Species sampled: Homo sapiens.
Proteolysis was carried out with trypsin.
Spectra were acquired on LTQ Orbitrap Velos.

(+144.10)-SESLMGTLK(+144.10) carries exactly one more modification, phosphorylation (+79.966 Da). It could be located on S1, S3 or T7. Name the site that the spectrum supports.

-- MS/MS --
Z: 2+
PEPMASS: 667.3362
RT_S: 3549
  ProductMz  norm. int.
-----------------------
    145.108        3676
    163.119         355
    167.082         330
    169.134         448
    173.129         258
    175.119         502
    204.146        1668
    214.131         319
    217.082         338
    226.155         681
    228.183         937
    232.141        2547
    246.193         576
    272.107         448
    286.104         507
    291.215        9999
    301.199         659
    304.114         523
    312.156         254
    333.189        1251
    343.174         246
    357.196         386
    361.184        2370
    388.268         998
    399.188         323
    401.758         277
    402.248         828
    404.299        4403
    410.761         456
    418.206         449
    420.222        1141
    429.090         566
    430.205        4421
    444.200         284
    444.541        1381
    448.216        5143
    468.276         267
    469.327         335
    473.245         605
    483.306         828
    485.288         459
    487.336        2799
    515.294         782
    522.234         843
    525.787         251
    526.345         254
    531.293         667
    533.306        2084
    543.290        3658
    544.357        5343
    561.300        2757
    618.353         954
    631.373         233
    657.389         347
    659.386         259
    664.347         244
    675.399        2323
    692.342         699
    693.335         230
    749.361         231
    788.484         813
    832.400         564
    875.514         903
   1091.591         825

The site is T7, and the peptide is written (+144.10)-SESLMGT(+79.97)LK(+144.10). The ions b3 at 448.216, b4 at 561.300 and b5 at 692.342 fit T7 and not S3. b1 at 232.141, b3 at 448.216 and b4 at 561.300 will fit T7 but will not fit S1.

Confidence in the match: secure
Ion assignments: 291.215 = y1; 404.299 = y2; 232.141 = b1; 361.184 = b2; 448.216 = b3; 561.300 = b4; 692.342 = b5; 749.361 = b6; 487.336 = y3-H3PO4; 544.357 = y4-H3PO4; 675.399 = y5-H3PO4; 788.484 = y6-H3PO4; 875.514 = y7-H3PO4; 343.174 = b2-H2O; 430.205 = b3-H2O; 543.290 = b4-H2O; 832.400 = b7-H3PO4; 204.146 = a1; 333.189 = a2; 420.222 = a3; 533.306 = a4; 664.347 = a5; 618.353 = parent-H3PO4^2+; 217.082 = int(ES); 145.108 = tag ion